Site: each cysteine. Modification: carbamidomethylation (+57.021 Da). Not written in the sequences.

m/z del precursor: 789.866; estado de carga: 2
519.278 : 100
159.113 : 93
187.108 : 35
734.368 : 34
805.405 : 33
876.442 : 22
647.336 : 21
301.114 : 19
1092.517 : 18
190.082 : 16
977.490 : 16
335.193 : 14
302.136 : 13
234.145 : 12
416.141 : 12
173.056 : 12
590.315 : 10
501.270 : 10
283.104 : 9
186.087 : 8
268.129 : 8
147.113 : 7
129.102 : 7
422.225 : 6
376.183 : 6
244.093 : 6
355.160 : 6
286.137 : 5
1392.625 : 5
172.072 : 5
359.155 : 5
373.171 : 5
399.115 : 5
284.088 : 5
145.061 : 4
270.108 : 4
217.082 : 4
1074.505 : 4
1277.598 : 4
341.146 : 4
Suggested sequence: SVDGQDTAASGAPSTSK 0.99
Modifications: none; Theoretical neutral mass: 1577.7169 Da; Matched intensity: 89%; Backbone bonds with an ion: 15 of 16; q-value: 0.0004; Neutral mass: 1577.717 Da
Matched peaks:
- 129.102: y1-H2O
- 145.061: internal-SG
- 147.113: y1
- 159.113: a2
- 173.056: internal-DG
- 186.087: internal-GQ
- 187.108: b2
- 217.082: internal-DT
- 234.145: y2
- 244.093: internal-QD
- 301.114: internal-DGQ
- 302.136: b3
- 335.193: y3
- 341.146: b4-H2O
- 359.155: b4
- 373.171: internal-PSTS
- 416.141: internal-DGQD
- 422.225: y4
- 501.270: y5-H2O
- 519.278: y5
- 590.315: y6
- 647.336: y7
- 734.368: y8
- 805.405: y9
- 876.442: y10
- 977.490: y11
- 1074.505: y12-H2O
- 1092.517: y12
- 1277.598: y14
- 1392.625: y15

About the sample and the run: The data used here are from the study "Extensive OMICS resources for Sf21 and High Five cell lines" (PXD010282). Organisms in this study: Spodoptera frugiperda and Trichoplusia ni. The sample: strain: Sf21; material: cells; extract: tryptic peptides, high pH reversed-phase prefractionated; method: MaxQuant Andromeda peak list, HCD FTMS. The proteins were cleaved with trypsin. Peaks come from MaxQuant's processed lists, in which most multiply charged fragments are given as 1+.